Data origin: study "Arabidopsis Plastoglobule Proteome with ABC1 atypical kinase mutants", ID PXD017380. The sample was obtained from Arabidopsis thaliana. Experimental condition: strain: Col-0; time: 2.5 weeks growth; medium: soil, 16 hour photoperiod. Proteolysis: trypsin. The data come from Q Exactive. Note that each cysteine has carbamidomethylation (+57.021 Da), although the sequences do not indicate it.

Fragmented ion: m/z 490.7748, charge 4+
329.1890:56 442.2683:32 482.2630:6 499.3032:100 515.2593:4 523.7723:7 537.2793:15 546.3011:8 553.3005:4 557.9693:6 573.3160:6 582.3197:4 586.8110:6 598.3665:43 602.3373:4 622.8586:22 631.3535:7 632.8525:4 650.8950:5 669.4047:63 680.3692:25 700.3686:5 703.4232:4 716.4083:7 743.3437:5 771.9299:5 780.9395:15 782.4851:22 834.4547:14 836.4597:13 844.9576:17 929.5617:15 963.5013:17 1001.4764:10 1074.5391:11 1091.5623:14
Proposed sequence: ATVQEMKDKFIAVGLGPR (0.99)
Chemical formula: C87H146N24O25S
Error: +4.5 ppm
Matched intensity: 61%
Bonds covered: 10 of 17
Neutral mass: 1959.070 Da
Explained peaks:
329.19  y3
482.26  y5-NH3
499.30  y5
598.37  y6
650.90  y12^2
669.40  y7
716.41  y13^2
771.93  y14-H2O^2
780.94  y14^2
782.49  y8
836.46  y15-NH3^2
844.96  b16^2
929.56  y9